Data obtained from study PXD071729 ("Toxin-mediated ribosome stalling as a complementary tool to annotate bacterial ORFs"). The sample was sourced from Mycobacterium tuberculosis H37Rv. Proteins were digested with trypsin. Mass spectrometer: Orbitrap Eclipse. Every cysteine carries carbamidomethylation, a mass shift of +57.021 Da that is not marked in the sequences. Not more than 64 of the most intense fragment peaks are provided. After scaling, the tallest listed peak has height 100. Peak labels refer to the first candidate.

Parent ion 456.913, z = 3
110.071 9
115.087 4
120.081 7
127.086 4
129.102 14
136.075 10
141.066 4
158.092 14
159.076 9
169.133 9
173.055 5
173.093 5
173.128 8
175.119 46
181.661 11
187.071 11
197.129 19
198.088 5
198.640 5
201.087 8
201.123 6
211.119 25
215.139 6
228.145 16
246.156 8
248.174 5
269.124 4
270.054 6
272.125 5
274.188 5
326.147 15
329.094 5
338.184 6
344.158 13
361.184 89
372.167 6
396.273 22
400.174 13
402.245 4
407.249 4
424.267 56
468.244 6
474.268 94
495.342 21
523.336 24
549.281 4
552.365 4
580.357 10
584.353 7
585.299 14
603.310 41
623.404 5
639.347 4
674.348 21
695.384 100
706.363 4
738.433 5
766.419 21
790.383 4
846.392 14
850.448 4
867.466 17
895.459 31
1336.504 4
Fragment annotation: {"y1 +R": 175.119, "y3 +GE": 361.184, "y4 +L": 474.268, "y5 +E": 603.310, "y6 +A": 674.348, "y8 +GD": 846.392, "b2 +AR": 228.145, "b4 +PV": 424.267, "b5 +V": 523.336, "b6 +G": 580.357, "b7 +D": 695.384, "b8 +A": 766.419, "b9 +E": 895.459, "y1-NH3": 158.092, "y3-NH3": 344.158, "y5-H2O": 585.299, "b2-NH3": 211.119, "a4": 396.273, "a5": 495.342, "a6": 552.365, "a9": 867.466, "DA-CO internal": 159.076, "PV-CO internal": 169.133, "GD internal": 173.055, "AE-CO internal": 173.093, "DA internal": 187.071, "PV internal": 197.129, "AE internal": 201.087, "VGD internal": 272.125, "PVVGD internal": 468.244}
Possible sequences:
1) ARPVVGDAELGER (prob. 0.99)
Theoretical neutral mass: 1367.7157 Da | Explained intensity: 78% | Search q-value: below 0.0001 | Protein match: Bifunctional glutamine synthetase adenylyltransferase/adenylyl-removing enzyme (glnE, P9WN27) | Position in protein: 301-313 | Species: Mycobacterium tuberculosis | Observed mass: 1367.717 Da